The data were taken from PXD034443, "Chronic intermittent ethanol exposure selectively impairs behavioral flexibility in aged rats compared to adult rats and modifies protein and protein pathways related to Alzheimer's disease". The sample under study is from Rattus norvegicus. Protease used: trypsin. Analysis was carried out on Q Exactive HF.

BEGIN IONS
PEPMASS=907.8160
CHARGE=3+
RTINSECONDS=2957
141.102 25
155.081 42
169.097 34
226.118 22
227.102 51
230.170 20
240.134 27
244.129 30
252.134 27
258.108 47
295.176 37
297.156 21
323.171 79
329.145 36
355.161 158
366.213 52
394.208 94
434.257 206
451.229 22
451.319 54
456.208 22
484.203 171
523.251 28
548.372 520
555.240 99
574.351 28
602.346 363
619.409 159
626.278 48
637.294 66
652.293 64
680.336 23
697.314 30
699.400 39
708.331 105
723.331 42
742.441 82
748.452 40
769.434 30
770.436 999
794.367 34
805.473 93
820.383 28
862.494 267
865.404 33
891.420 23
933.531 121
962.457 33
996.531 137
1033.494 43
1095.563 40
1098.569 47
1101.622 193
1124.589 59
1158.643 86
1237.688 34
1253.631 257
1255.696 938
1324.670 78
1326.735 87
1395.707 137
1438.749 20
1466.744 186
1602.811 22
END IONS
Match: [+304.2071]-EPAPAPEQEAAAPGPAAGGEAPK[+304.2071] (99%)
Formula: C107[13C]14H191N27[15N]4O39 | Calculated monoisotopic mass: 2720.4267 Da | Bonds covered: 19 of 22 | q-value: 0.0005 | Protein match: Brain acid soluble protein 1 (Basp1, Q05175) | Protein's organism: Rattus norvegicus | Precursor neutral mass: 2720.426 Da | Specificity: one end was not made by the enzyme | Stretches of unproven order: P2-A3, P6-E7, P15-A16
Assignments: PA-CO internal at 141.102, PG internal at 155.081, PA internal at 169.097, APG internal at 226.118, PE internal at 227.102, APA internal at 240.134, PGP internal at 252.134, EQ internal at 258.108, AAPG internal at 297.156, APGP internal at 323.171, QEA internal at 329.145, PEQ internal at 355.161, y4-NH3++ at 366.213, PGPAA internal at 394.208, b1 at 434.257, PGPAAG internal at 451.229, y1 at 451.319, PEQE internal at 484.203, PAPEQ internal at 523.251, y2 at 548.372, PEQEA internal at 555.240, a3 at 574.351, b3 at 602.346, y3 at 619.409, PEQEAA internal at 626.278, PAPEQE internal at 652.293, b4 at 699.400, a5 at 742.441, y4 at 748.452, b5 at 770.436, y5 at 805.473, y6 at 862.494, y7 at 933.531, b7 at 996.531, y9 at 1101.622, b8 at 1124.589, y10 at 1158.643, y11-H2O at 1237.688, b9 at 1253.631, y11 at 1255.696, b10 at 1324.670, y12 at 1326.735, b11 at 1395.707, a12 at 1438.749, b12 at 1466.744, b14-H2O at 1602.811